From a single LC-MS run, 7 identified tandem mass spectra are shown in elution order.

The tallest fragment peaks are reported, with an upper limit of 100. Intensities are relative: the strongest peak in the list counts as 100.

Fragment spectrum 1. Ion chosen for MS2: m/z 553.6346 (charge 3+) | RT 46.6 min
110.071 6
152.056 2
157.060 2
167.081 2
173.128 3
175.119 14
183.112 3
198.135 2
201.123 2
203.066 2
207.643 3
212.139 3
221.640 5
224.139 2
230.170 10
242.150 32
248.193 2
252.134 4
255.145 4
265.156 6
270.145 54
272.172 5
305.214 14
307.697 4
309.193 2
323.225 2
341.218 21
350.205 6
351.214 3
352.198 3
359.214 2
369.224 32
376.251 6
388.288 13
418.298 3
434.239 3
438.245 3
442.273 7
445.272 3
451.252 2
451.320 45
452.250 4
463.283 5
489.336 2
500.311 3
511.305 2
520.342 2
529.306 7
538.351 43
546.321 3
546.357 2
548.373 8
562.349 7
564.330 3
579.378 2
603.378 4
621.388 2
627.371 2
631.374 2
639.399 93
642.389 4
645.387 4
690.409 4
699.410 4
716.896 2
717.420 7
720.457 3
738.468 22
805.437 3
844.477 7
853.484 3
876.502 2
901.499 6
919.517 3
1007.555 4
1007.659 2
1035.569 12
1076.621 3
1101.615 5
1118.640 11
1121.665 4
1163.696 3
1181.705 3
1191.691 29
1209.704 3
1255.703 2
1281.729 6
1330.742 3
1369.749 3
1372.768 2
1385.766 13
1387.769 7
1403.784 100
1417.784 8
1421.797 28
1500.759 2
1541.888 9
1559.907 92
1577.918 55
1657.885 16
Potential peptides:
  (+304.21)-HSLGPGLRS(+79.97)PPR selected as M+1 (prob. 90%)
Ion assignments:
- 110.07: imm(H)
- 175.12: y1+
- 221.64: b1++
- 255.15: y2-NH3+
- 265.16: b2++
- 272.17: y2+
- 305.21: cleaved tag
- 350.21: b4++
- 351.21: y3-H2O+
- 352.20: y3-NH3+
- 369.22: y3+
- 438.25: y4-H3PO4+
- 442.27: b1+
- 529.31: b2+
- 642.39: b3+
- 699.41: b4+
- 853.48: b6+
- 1118.64: y11-H3PO4+
- 1191.69: b9-H3PO4+
- 1657.89: parent+

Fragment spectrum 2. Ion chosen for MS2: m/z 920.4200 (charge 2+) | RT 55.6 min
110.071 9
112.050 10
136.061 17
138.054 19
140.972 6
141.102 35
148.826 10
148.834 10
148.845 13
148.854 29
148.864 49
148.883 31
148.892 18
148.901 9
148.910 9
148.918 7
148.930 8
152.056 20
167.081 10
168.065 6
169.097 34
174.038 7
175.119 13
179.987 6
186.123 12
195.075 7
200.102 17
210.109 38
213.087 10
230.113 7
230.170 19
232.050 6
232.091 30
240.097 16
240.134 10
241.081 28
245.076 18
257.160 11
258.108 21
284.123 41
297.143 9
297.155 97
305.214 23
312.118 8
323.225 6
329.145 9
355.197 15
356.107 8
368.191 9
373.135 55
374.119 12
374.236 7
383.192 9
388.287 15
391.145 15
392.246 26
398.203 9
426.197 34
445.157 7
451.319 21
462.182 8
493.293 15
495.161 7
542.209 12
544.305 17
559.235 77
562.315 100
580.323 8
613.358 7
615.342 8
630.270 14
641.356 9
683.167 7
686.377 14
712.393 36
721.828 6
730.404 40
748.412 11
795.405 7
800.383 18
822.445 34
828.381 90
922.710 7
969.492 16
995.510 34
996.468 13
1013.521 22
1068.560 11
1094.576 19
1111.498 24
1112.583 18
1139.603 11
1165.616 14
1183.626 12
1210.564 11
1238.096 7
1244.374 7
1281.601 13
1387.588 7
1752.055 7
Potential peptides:
  (+304.21)-STS(+79.97)PAPADVAPAQED (prob. 99%)
Ion assignments:
- 240.13: internal APA
- 245.08: y2-H2O+
- 284.12: internal PAD
- 297.16: internal PAQ
- 305.21: cleaved tag
- 329.15: internal AQE
- 368.19: internal APAQ
- 373.14: y3-H2O+
- 374.12: y3-NH3+
- 383.19: internal PADV
- 391.15: y3+
- 392.25: b1+
- 426.20: internal PAQE
- 445.16: y4-NH3+
- 462.18: y4+
- 493.29: b2+
- 542.21: y5-NH3+
- 559.24: y5+
- 562.32: b3-H3PO4+
- 630.27: y6+
- 730.40: b5-H3PO4+
- 800.38: a5+
- 828.38: b5+
- 996.47: b7+
- 1013.52: b8-H3PO4+
- 1111.50: b8+
- 1112.58: b9-H3PO4+
- 1183.63: b10-H3PO4+
- 1210.56: b9+
- 1281.60: b10+

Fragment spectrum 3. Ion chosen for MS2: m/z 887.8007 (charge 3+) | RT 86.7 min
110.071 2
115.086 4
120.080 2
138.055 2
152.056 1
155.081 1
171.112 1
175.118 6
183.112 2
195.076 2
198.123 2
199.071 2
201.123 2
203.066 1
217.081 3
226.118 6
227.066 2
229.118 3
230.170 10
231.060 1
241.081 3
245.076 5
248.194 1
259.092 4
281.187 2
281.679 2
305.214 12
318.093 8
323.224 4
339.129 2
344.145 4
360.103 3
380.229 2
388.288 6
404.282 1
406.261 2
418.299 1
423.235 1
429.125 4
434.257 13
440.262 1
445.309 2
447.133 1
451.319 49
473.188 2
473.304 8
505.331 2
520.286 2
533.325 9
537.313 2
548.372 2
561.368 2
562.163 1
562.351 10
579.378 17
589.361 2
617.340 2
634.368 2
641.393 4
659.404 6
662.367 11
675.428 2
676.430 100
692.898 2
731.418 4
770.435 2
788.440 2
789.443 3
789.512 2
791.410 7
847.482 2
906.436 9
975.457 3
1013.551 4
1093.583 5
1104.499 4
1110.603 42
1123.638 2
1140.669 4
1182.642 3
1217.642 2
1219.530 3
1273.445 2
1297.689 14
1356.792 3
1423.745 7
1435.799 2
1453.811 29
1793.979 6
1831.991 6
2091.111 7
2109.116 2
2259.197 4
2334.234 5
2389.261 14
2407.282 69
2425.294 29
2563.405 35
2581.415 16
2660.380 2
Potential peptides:
  (+304.21)-PAPAETLRPFS(+79.97)PPQGPPPPPAR (prob. 99%)
Ion assignments:
- 120.08: imm(F)
- 175.12: y1+
- 305.21: cleaved tag
- 423.24: y4-NH3+
- 440.26: y4+
- 445.31: a2+
- 473.30: b2+
- 520.29: y5-NH3+
- 537.31: y5+
- 617.34: y6-NH3+
- 634.37: y6+
- 641.39: b4+
- 692.90: b10++
- 731.42: y7+
- 770.44: b5+
- 788.44: y8+
- 1013.55: y10+
- 1093.58: y11-NH3+
- 1110.60: y11+
- 1123.64: b8-NH3+
- 1140.67: b8+
- 1423.75: y14-H3PO4+
- 1453.81: b11-H3PO4+
- 1793.98: y17-H3PO4+
- 2091.11: y20-H3PO4+

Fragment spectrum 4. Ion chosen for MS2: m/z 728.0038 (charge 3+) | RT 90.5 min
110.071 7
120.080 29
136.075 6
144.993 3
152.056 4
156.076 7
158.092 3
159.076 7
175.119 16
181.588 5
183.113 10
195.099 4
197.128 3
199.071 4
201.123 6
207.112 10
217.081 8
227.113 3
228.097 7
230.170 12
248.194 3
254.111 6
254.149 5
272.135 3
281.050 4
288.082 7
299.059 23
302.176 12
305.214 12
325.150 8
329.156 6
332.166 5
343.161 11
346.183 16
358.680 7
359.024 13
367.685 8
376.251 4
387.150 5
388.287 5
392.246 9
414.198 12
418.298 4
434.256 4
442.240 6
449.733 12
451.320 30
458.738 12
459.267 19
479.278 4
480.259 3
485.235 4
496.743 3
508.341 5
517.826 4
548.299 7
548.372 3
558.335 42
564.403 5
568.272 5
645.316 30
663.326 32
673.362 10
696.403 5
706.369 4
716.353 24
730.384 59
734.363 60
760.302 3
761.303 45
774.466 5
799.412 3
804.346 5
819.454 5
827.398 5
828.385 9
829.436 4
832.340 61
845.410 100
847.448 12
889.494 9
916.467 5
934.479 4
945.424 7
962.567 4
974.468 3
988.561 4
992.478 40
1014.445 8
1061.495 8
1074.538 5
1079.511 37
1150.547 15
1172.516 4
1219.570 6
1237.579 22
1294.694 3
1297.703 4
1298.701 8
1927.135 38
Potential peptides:
  (+304.21)-SSS(+79.97)DALSASFN(+0.98)GDVLGNR (prob. 90%)
Ion assignments:
- 120.08: imm(F)
- 158.09: y1-NH3+
- 159.08: internal SA
- 175.12: y1+
- 183.11: internal LS-H2O
- 201.12: internal LS
- 272.14: y2-NH3+
- 288.08: internal N(+0.98)GD
- 305.21: cleaved tag
- 329.16: y3-NH3+
- 346.18: y3+
- 387.15: internal N(+0.98)GDV
- 392.25: b1+
- 442.24: y4-NH3+
- 459.27: y4+
- 479.28: b2+
- 496.74: y9++
- 548.30: b3-H3PO4+
- 558.34: y5+
- 663.33: b4-H3PO4+
- 673.36: y6+
- 730.38: y7+
- 734.36: b5-H3PO4+
- 761.30: b4+
- 804.35: a5+
- 827.40: y8-H2O+
- 828.39: y8-NH3+
- 832.34: b5+
- 845.41: y8+
- 847.45: b6-H3PO4+
- 934.48: b7-H3PO4+
- 945.42: b6+
- 974.47: y9-H2O+
- 992.48: y9+
- 1014.45: b7-H2O+
- 1061.50: y10-H2O+
- 1079.51: y10+
- 1150.55: y11+
- 1172.52: b9-H2O+
- 1219.57: y12-H2O+
- 1237.58: y12+

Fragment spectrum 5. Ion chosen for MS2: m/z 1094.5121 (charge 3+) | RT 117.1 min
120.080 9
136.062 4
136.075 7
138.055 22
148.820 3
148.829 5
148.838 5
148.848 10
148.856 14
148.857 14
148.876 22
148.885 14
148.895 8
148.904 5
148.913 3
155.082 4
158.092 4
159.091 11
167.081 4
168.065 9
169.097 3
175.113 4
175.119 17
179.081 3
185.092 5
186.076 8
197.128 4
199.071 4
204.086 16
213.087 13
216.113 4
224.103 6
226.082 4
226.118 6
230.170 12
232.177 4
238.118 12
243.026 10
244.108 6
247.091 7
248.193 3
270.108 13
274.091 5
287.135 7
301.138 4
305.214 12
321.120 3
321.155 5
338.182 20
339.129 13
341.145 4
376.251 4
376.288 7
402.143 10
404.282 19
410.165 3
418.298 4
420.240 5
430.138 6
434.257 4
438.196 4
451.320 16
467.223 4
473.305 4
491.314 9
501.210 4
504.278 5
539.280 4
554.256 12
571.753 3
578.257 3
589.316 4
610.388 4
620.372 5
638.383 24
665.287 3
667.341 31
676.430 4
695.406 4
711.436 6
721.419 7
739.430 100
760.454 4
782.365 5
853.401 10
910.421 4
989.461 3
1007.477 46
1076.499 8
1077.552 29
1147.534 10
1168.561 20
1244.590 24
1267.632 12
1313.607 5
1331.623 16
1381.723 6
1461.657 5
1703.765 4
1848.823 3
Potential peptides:
  (+304.21)-VSFTPDGC(+57.02)VLVGWESPAS(+79.97)PGADISEYR selected as M+1 (prob. 99%)
Ion assignments:
- 120.08: imm(F)
- 136.08: imm(Y)
- 155.08: internal PG
- 158.09: y1-NH3+
- 159.09: imm(W)
- 167.08: internal SP-H2O
- 169.10: internal PA
- 175.12: y1+
- 185.09: internal SP
- 213.09: internal PD
- 216.11: internal GW-CO
- 226.12: internal PGA
- 244.11: internal GW
- 270.11: internal PDG
- 305.21: cleaved tag
- 321.16: y2-NH3+
- 338.18: y2+
- 341.15: internal PGAD
- 376.29: a1+
- 404.28: b1+
- 430.14: internal PDGC(+57.02)
- 467.22: y3+
- 473.31: b2-H2O+
- 491.31: b2+
- 554.26: y4+
- 610.39: a3+
- 620.37: b3-H2O+
- 638.38: b3+
- 667.34: y5+
- 711.44: a4+
- 721.42: b4-H2O+
- 739.43: b4+
- 782.37: y6+
- 853.40: y7+
- 910.42: y8+
- 989.46: y9-H2O+
- 1007.48: y9+
- 1076.50: y10-H3PO4+
- 1147.53: y11-H3PO4+
- 1168.56: b8+
- 1244.59: y12-H3PO4+
- 1267.63: b9+
- 1331.62: y13-H3PO4+
- 1703.77: y16-H3PO4+

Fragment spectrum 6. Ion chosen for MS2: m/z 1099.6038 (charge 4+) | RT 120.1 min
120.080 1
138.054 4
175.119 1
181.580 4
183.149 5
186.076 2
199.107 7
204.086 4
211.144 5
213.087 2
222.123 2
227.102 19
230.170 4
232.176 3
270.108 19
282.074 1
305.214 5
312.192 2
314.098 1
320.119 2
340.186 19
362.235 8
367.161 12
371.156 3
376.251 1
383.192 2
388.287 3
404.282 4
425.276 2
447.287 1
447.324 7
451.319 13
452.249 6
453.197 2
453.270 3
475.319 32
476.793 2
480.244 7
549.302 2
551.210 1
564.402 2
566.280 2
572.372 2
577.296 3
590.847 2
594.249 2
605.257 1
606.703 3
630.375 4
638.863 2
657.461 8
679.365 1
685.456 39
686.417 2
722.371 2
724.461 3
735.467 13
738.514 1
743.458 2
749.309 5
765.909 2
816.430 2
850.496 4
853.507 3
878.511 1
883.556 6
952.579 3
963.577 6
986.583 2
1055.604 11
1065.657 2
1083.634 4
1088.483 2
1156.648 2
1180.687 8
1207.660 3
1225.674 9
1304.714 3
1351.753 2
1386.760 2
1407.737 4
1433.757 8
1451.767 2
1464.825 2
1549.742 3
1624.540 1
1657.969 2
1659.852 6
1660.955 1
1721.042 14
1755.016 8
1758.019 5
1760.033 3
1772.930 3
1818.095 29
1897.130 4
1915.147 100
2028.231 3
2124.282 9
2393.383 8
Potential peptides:
  (+304.21)-GIPLPTGDTS(+79.97)PEPELLPGDPLPPPK(+304.21)EVIN(+0.98)GNIK(+304.21) (prob. 90%)
Ion assignments:
- 183.15: internal IP-CO
- 199.11: internal PT
- 211.14: internal IP
- 213.09: internal DP
- 227.10: internal PE
- 270.11: internal PGD
- 305.21: cleaved tag
- 312.19: internal LPT
- 340.19: internal PEL
- 362.24: b1+
- 367.16: internal PGDP
- 371.16: internal PTGD
- 383.19: internal LPGD
- 447.32: a2+
- 451.32: y1+
- 453.20: internal PEPE
- 453.27: internal PELL
- 475.32: b2+
- 480.24: internal PGDPL
- 564.40: y2+
- 566.28: internal PEPEL
- 572.37: b3+
- 577.30: internal PGDPLP
- 606.70: y11+++
- 657.46: a4+
- 679.37: internal PEPELL
- 685.46: b4+
- 735.47: y4+
- 850.50: y5+
- 853.51: internal PPPK(+304.21)E
- 883.56: b6+
- 952.58: internal PPPK(+304.21)EV
- 963.58: y6+
- 986.58: internal PK(+304.21)EVIN(+0.98)
- 1055.60: b8+
- 1156.65: b9+
- 1225.67: b10-H3PO4+
- 1451.77: b12-H3PO4+
- 1549.74: b12+
- 1721.04: y10+
- 1818.10: y11+
- 1897.13: y12-H2O+
- 1915.15: y12+
- 2028.23: y13+

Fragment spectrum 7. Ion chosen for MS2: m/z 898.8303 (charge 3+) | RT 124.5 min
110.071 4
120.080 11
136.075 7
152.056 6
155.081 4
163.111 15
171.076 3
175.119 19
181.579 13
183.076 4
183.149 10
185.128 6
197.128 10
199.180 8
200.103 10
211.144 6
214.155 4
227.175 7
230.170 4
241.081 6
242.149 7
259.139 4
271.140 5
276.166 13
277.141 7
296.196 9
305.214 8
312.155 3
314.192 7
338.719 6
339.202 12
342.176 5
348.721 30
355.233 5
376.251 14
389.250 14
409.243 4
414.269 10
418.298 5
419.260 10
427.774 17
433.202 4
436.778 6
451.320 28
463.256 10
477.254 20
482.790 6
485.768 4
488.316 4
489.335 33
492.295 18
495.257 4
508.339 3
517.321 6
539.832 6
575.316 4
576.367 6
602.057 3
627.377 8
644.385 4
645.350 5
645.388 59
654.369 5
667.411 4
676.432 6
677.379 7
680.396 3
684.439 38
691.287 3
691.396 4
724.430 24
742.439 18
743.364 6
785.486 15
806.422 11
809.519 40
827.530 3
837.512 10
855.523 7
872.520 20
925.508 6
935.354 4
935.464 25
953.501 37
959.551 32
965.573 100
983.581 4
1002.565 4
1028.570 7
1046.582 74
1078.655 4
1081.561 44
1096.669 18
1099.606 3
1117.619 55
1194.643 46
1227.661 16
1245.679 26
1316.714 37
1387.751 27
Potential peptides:
  (+304.21)-ALSS(+79.97)PLQLLAAQASSSTPVVITR (prob. 98%)
Ion assignments:
- 175.12: y1+
- 183.15: internal PL-CO
- 185.13: internal LA
- 197.13: internal PV
- 199.18: internal LL-CO
- 200.10: internal AQ
- 211.14: internal PL
- 214.16: internal LQ-CO
- 227.18: internal LL
- 242.15: internal LQ
- 259.14: y2-NH3+
- 271.14: internal AAQ
- 276.17: y2+
- 296.20: internal PVV
- 305.21: cleaved tag
- 339.20: internal PLQ
- 342.18: internal AAQA
- 355.23: internal LQL
- 376.25: b1+
- 389.25: y3+
- 488.32: y4+
- 489.34: b2+
- 576.37: b3+
- 645.39: b4-H3PO4+
- 667.41: y6-NH3+
- 684.44: y6+
- 742.44: b5-H3PO4+
- 743.36: b4+
- 785.49: y7+
- 855.52: b6-H3PO4+
- 872.52: y8+
- 925.51: a6+
- 953.50: b6+
- 959.55: y9+
- 983.58: b7-H3PO4+
- 1028.57: y10-H2O+
- 1046.58: y10+
- 1081.56: b7+
- 1096.67: b8-H3PO4+
- 1099.61: y11-H2O+
- 1117.62: y11+
- 1194.64: b8+
- 1227.66: y12-H2O+
- 1245.68: y12+
- 1316.71: y13+
- 1387.75: y14+

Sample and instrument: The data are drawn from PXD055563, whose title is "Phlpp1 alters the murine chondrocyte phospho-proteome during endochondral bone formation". Taxon: Mus musculus. Experimental condition: material: chondrocytes; extract: phosphopeptide enriched (Fe-NTA); fraction: 12. Protease: trypsin. The spectra were recorded on Orbitrap Fusion Lumos.